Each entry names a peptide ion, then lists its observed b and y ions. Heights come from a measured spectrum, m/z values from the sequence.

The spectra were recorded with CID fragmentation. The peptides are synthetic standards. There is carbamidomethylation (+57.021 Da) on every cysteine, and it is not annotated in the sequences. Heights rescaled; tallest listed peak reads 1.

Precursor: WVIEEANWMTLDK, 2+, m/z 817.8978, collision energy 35
```
262.140 : 0.05 = y2
286.155 : 0.23 = b2
375.224 : 0.07 = y3
397.199 : 0.01 = y6++
399.239 : 0.09 = b3
454.221 : 0.01 = y7++
476.271 : 0.31 = y4
489.739 : 0.01 = y8++
528.282 : 0.08 = b4
554.261 : 0.01 = y9++
607.312 : 0.25 = y5
618.782 : 0.01 = y10++
657.324 : 0.12 = b5
675.324 : 0.22 = y11++
728.361 : 0.12 = b6
793.391 : 0.21 = y6
842.404 : 0.05 = b7
907.434 : 0.38 = y7
978.471 : 0.50 = y8
1028.484 : 0.09 = b8
1107.514 : 0.48 = y9
1159.524 : 0.15 = b9
1236.557 : 0.63 = y10
1260.572 : 0.05 = b10
1349.641 : 1.00 = y11
1373.656 : 0.06 = b11
1448.709 : 0.03 = y12
1488.683 : 0.07 = b12
```

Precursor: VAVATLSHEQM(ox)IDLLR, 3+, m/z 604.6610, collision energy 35
```
171.113 : 0.01 = b2
175.119 : 0.01 = y1
201.147 : 0.01 = y3++
270.181 : 0.05 = b3
288.203 : 0.01 = y2
315.203 : 0.01 = y5++
341.218 : 0.04 = b4
388.720 : 0.01 = y6++
390.224 : 0.01 = b8++
401.287 : 0.02 = y3
442.266 : 0.02 = b5
452.750 : 0.01 = y7++
454.745 : 0.01 = b9++
516.314 : 0.05 = y4
517.271 : 0.03 = y8++
518.775 : 0.05 = b10++
555.350 : 0.04 = b6
585.800 : 0.10 = y9++
592.292 : 0.15 = b11++
629.316 : 0.24 = y10++
629.398 : 0.24 = y5
642.382 : 0.01 = b7
648.834 : 0.03 = b12++
685.858 : 0.12 = y11++
706.348 : 0.05 = b13++
736.382 : 0.39 = y12++
762.890 : 0.10 = b14++
771.901 : 0.65 = y13++
776.433 : 0.04 = y6
779.441 : 0.01 = b8
819.432 : 0.03 = b15++
821.435 : 1.00 = y14++
856.954 : 0.07 = y15++
904.492 : 0.01 = y7
908.484 : 0.01 = b9
1033.535 : 0.01 = y8
1036.542 : 0.01 = b10
1170.594 : 0.01 = y9
1183.578 : 0.01 = b11
1257.626 : 0.01 = y10
1296.662 : 0.01 = b12
1411.689 : 0.01 = b13
```

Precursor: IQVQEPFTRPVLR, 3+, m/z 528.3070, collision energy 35
```
175.119 : 0.02 = y1
242.150 : 0.17 = b2
288.203 : 0.01 = y2
320.716 : 0.01 = y5++
341.218 : 0.05 = b3
371.240 : 0.01 = y6++
444.774 : 0.01 = y7++
469.277 : 0.01 = b4
484.324 : 0.03 = y4
493.301 : 0.09 = y8++
557.822 : 0.07 = y9++
598.320 : 0.02 = b5
621.851 : 0.29 = y10++
640.425 : 0.01 = y5
648.359 : 0.25 = b11++
671.385 : 1.00 = y11++
695.372 : 0.01 = b6
735.415 : 0.06 = y12++
741.473 : 0.01 = y6
842.441 : 0.01 = b7
943.488 : 0.01 = b8
985.594 : 0.01 = y8
```

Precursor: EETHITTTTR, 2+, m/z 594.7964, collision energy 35
```
175.119 : 0.16 = y1
259.092 : 0.03 = b2
276.167 : 0.03 = y2
290.158 : 0.01 = y5++
346.701 : 0.01 = y6++
356.169 : 0.01 = b6++
360.140 : 0.02 = b3
377.214 : 0.07 = y3
406.693 : 0.02 = b7++
415.230 : 0.23 = y7++
457.217 : 0.13 = b8++
465.754 : 0.61 = y8++
478.262 : 0.12 = y4
497.199 : 0.18 = b4
507.741 : 0.02 = b9++
530.275 : 0.25 = y9++
579.310 : 1.00 = y5
610.283 : 0.23 = b5
692.394 : 0.47 = y6
711.331 : 0.07 = b6
812.378 : 0.03 = b7
829.453 : 0.15 = y7
913.426 : 0.04 = b8
930.500 : 0.11 = y8
1014.474 : 0.07 = b9
1059.543 : 0.06 = y9
```

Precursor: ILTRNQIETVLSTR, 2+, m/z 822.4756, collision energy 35
```
276.167 : 0.05 = y2
328.223 : 0.07 = b3
363.199 : 0.15 = y3
403.224 : 0.01 = y7++
420.259 : 0.02 = b7++
476.283 : 0.25 = y4
484.324 : 0.20 = b4
535.304 : 0.08 = b9++
575.351 : 0.19 = y5
584.838 : 0.03 = b10++
598.367 : 0.12 = b5
641.380 : 0.06 = b11++
676.399 : 1.00 = y6
709.392 : 0.15 = y12++
726.426 : 0.19 = b6
735.420 : 0.03 = b13++
805.441 : 0.86 = y7
839.510 : 0.17 = b7
918.525 : 0.47 = y8
968.552 : 0.82 = b8
1046.584 : 0.25 = y9
1069.600 : 0.19 = b9
1160.627 : 0.71 = y10
1168.668 : 0.44 = b10
1281.753 : 0.46 = b11
1316.728 : 0.01 = y11
1368.785 : 0.12 = b12
1417.776 : 0.01 = y12
1469.832 : 0.15 = b13
```

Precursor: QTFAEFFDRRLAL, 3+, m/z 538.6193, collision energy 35
```
203.139 : 0.01 = y2
230.114 : 0.03 = b2
314.716 : 0.48 = y5++
316.223 : 0.02 = y3
372.230 : 0.04 = y6++
377.182 : 0.01 = b3
445.764 : 0.14 = y7++
448.219 : 0.01 = b4
472.324 : 0.02 = y4
519.298 : 1.00 = y8++
577.262 : 0.01 = b5
583.819 : 0.67 = y9++
619.338 : 0.57 = y10++
628.425 : 0.02 = y5
692.872 : 0.63 = y11++
706.359 : 0.01 = b11++
724.330 : 0.04 = b6
741.878 : 0.01 = b12++
743.396 : 0.07 = y12++
743.452 : 0.07 = y6
871.398 : 0.01 = b7
890.521 : 0.01 = y7
986.425 : 0.01 = b8
```

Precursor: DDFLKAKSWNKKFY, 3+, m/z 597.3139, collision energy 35
```
182.081 : 0.09 = y1
229.126 : 0.01 = y3++
231.061 : 0.09 = b2
293.173 : 0.01 = y4++
310.158 : 0.01 = b5++
329.150 : 0.24 = y2
345.676 : 0.01 = b6++
350.195 : 0.06 = y5++
378.130 : 0.37 = b3
409.724 : 0.01 = b7++
443.235 : 0.10 = y6++
453.240 : 0.02 = b8++
457.245 : 0.11 = y3
486.751 : 0.46 = y7++
491.214 : 0.10 = b4
546.280 : 0.04 = b9++
550.798 : 0.21 = y8++
585.340 : 0.31 = y4
586.317 : 0.48 = y9++
603.301 : 0.02 = b10++
619.309 : 0.03 = b5
650.364 : 0.67 = y10++
667.349 : 0.30 = b11++
690.346 : 0.33 = b6
699.382 : 0.27 = y5
706.906 : 1.00 = y11++
731.396 : 0.63 = b12++
780.440 : 0.76 = y12++
804.930 : 0.75 = b13++
818.441 : 0.14 = b7
837.954 : 0.03 = y13++
885.462 : 0.09 = y6
905.473 : 0.02 = b8
972.494 : 0.15 = y7
1091.552 : 0.01 = b9
1100.589 : 0.02 = y8
1171.626 : 0.03 = y9
1205.595 : 0.01 = b10
1299.721 : 0.01 = y10
1333.690 : 0.01 = b11
```